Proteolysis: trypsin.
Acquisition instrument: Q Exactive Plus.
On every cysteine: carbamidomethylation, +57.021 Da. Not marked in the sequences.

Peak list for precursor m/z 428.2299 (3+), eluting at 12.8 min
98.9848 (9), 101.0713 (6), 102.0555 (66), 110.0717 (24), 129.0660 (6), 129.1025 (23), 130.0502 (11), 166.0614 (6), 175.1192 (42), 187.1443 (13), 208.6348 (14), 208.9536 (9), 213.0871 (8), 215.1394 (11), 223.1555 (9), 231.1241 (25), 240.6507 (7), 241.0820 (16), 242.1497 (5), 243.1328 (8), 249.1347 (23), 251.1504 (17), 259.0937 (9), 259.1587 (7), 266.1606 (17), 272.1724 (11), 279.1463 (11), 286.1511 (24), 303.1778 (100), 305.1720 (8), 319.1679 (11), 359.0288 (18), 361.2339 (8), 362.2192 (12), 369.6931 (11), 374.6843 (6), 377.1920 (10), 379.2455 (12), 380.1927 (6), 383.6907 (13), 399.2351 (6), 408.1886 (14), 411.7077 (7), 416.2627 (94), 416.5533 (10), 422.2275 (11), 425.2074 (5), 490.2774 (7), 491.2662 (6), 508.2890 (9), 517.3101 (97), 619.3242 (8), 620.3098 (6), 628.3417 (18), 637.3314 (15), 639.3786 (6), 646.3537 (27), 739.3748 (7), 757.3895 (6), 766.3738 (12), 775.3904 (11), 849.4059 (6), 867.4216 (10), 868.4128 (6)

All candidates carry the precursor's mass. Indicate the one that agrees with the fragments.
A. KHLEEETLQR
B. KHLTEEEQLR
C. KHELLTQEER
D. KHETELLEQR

KHLEEETLQR, option A.

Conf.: almost certain, 99%
Peak assignments: immonium Q at 101.0713, immonium E at 102.0555, immonium H at 110.0717, y1 at 175.1192, internal TL-CO at 187.1443, y3++ at 208.6348, internal TL at 215.1394, internal HL-CO at 223.1555, internal EE-H2O at 241.0820, internal LQ at 242.1497, internal LE at 243.1328, b2-NH3 at 249.1347, internal HL at 251.1504, internal EE at 259.0937, y4++ at 259.1587, b2 at 266.1606, y2-NH3 at 286.1511, y2 at 303.1778, b5++ at 319.1679, b3-H2O at 361.2339, b3-NH3 at 362.2192, b6-H2O++ at 374.6843, b3 at 379.2455, internal HLE at 380.1927, b6++ at 383.6907, y3-NH3 at 399.2351, y3 at 416.2627, precursor-H2O+++ at 422.2275, b7-H2O++ at 425.2074, b4-H2O at 490.2774, b4-NH3 at 491.2662, b4 at 508.2890, y4 at 517.3101, b5-H2O at 619.3242, b5-NH3 at 620.3098, y5-H2O at 628.3417, b5 at 637.3314, y5 at 646.3537, y6-H2O at 757.3895, b6 at 766.3738, y6 at 775.3904, b7-H2O at 849.4059, b7 at 867.4216